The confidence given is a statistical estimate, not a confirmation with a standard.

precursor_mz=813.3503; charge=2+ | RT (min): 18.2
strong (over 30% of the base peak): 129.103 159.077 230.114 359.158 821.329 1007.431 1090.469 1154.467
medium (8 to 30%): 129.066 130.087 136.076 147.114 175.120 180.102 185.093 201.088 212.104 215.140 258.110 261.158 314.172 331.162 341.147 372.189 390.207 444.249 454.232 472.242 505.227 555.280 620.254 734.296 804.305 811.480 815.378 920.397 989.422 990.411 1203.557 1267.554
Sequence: TGAEIM[+15.9949]SVSNDDENK [confident]
PTMs: oxidation on M6
Elemental formula: C63H104N18O30S
Calculated mass: 1624.6886 Da
Share of listed intensity explained: 90%
Residues the ladder does not order: T1-G2, D12-E13
Fragment matches: 147.11 (y_1 +K) | 261.16 (y_2 +N) | 505.23 (y_4 +DE) | 620.25 (y_5 +D) | 734.30 (y_6 +N) | 821.33 (y_7 +S) | 920.40 (y_8 +V) | 1007.43 (y_9 +S) | 1154.47 (y_10 +M[+15.9949]) | 1267.55 (y_11 +I) | 159.08 (b_2 +TG) | 230.11 (b_3 +A) | 359.16 (b_4 +E) | 472.24 (b_5 +I) | 129.10 (y_1-H2O) | 130.09 (y_1-NH3) | 372.19 (y_3-H2O) | 804.31 (y_7-NH3) | 990.41 (y_9-NH3) | 1090.47 (y_10-CH4SO) | 1203.56 (y_11-CH4SO) | 212.10 (b_3-H2O) | 341.15 (b_4-H2O) | 454.23 (b_5-H2O) | 555.28 (b_6-CH4SO) | 989.42 (b_10-NH3) | 331.16 (a_4) | 444.25 (a_5) | 129.07 (internal GA) | 201.09 (internal AE) | 258.11 (internal GAE) | 314.17 (internal AEI)

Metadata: Enzyme used for proteolysis: trypsin. Acquired with HCD fragmentation.